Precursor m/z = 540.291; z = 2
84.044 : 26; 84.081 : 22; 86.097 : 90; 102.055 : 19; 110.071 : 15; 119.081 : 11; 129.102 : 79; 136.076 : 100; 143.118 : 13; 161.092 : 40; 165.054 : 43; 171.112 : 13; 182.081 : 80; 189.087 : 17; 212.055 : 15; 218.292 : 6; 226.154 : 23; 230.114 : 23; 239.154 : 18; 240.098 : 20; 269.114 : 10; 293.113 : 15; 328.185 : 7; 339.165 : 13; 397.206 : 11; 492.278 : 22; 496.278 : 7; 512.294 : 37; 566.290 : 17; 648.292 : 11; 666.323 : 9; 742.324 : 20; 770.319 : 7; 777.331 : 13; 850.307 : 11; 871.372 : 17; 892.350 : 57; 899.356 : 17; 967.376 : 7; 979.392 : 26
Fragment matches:
84.044 → immonium Q-NH3
84.081 → immonium K-NH3
86.097 → immonium L/I
136.076 → immonium Y
182.081 → y1
240.098 → b2-NH3
269.114 → y2
328.185 → internal-VLD
339.165 → b3-NH3
397.206 → y3
496.278 → y4
566.290 → b5-H2O
Best candidate: QQVLDVKSY
Confidence: 99%
Formula: C48H78N12O16 | Theoretical neutral mass: 1078.5659 Da | Matched intensity: 40% | From protein: SUMO-activating enzyme subunit 2 (UBA2, Q9UBT2) | Protein's organism: Homo sapiens

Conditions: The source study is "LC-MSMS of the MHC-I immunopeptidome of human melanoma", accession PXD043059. Species sampled: Homo sapiens. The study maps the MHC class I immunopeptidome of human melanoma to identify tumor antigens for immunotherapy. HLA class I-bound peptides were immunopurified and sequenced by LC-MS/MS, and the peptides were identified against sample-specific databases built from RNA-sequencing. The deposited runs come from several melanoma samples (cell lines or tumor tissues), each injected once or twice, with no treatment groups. The samples were not digested with a protease. Instrument of acquisition: orbitrap.